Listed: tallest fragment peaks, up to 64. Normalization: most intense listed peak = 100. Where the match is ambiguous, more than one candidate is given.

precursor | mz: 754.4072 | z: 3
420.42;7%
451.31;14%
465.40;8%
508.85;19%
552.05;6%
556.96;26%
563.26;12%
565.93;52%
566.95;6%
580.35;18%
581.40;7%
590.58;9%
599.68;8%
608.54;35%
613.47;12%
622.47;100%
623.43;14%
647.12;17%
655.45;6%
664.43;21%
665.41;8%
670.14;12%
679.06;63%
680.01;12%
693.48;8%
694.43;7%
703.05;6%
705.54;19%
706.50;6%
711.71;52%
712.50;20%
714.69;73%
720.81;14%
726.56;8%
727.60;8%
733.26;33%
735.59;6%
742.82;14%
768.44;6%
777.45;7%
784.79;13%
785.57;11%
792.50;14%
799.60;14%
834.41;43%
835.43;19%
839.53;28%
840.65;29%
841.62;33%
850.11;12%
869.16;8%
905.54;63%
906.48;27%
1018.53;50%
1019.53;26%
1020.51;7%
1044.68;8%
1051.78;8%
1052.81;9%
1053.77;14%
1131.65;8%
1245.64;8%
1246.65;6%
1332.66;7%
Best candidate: (tmtpro)-GVMISHSNIIAGITGMAER - 99%
Molecular formula: C90[13C]7H166N26[15N]2O29S2
Calculated monoisotopic mass: 2260.1992 Da
Backbone bonds with an ion: 11 of 18
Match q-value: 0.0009
Organism: Homo sapiens
Peak annotations: 465.40 = b6^2, 508.85 = b7^2, 563.26 = y5, 565.93 = b8^2, 613.47 = b9-H2O^2, 622.47 = b9^2, 664.43 = y6, 665.41 = y6+i, 670.14 = b10-H2O^2, 679.06 = b10^2, 705.54 = b4, 706.50 = b4+i, 714.69 = b11^2, 726.56 = y14-H2O^2, 735.59 = y14^2, 742.82 = b12^2, 777.45 = y7, 792.50 = b5, 799.60 = b13^2, 834.41 = y8, 850.11 = b14^2, 905.54 = y9, 906.48 = y9+i, 1018.53 = y10, 1019.53 = y10+i, 1131.65 = y11, 1245.64 = y12, 1246.65 = y12+i, 1332.66 = y13

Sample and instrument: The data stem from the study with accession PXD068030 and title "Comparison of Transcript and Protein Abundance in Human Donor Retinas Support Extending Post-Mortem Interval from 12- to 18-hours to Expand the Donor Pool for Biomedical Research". Species sampled: Homo sapiens. The sample: material: retina (macular punch inferior to fovea); mixed in multiplex: post-mortem interval 12 h and 18 h, 7 donors; fraction: high pH fraction 33% acetonitrile. Proteins were proteolysed with trypsin. Instrument: Orbitrap Eclipse, CID. Expect fragment mass errors of up to 0.5 m/z.